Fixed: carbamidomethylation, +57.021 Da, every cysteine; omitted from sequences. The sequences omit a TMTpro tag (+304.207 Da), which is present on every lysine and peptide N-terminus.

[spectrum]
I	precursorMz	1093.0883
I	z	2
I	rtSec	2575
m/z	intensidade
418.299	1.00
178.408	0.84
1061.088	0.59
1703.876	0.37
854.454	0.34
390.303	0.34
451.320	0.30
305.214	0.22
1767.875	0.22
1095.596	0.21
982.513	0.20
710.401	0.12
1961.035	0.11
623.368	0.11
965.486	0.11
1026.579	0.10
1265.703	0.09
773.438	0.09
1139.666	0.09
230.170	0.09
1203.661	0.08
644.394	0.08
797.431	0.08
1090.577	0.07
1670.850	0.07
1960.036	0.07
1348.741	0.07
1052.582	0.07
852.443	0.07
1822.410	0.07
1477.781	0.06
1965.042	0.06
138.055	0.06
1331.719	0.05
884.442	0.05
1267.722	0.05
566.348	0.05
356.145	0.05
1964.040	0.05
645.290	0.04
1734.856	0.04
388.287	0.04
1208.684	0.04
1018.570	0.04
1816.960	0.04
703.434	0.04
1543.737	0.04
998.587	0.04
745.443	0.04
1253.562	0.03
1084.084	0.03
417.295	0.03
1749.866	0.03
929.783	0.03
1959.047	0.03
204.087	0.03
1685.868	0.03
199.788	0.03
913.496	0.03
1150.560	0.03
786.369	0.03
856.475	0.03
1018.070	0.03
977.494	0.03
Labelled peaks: 451.320 is y1, 566.348 is y2, 623.368 is y3, 710.401 is y4, 797.431 is y5, 854.454 is y6, 982.513 is y7, 1095.596 is y8, 1208.684 is y9, 1265.703 is y10, 1767.875 is y14, 884.442 is y14^2+, 418.299 is b1, 644.394 is b3, 773.438 is b4, 977.494 is b6, 1090.577 is b7, 1203.661 is b8, 1331.719 is b9, 1734.856 is b14, 965.486 is y7-NH3, 1348.741 is y11-CH4SO, 1477.781 is y12-CH4SO, 1703.876 is y14-CH4SO, 1749.866 is y14-H2O, 852.443 is y14-CH4SO^2+, 856.475 is b5-CH4SO, 913.496 is b6-CH4SO, 1026.579 is b7-CH4SO, 1139.666 is b8-CH4SO, 1267.722 is b9-CH4SO, 1670.850 is b14-CH4SO, 390.303 is a1, 745.443 is a4, 1061.088 is p-CH4SO^2+, 1084.084 is p-H2O^2+, 356.145 is int. PEE, 305.214 is intact tag
Putative peptide: LPEEM[Oxidation]GLLQGSSGDK (0.99)
Modifications: oxidation on M5 | Chemical formula: C81[13C]14H159N19[15N]4O32S | Mass error: +1.2 ppm | Matched intensity: 74% | Bond coverage: 13 of 14 | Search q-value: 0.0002 | Source protein: Cell surface glycoprotein MUC18 (MCAM, P43121)

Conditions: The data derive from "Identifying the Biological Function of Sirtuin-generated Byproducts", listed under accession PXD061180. Material from Homo sapiens was analysed. Recorded for this sample: strain: HCT116; material: cell lysate; extract: soluble fraction after 48-58 °C heat gradient; multiplexed treatments: water control, O-acetyl-ADP-ribose, ADP-ribose, nicotinamide, NAD, AMP (1 mM each). The peptides come from proteins digested with trypsin. The peptide ions were fragmented by HCD; the mass spectrometer was Orbitrap Fusion Lumos.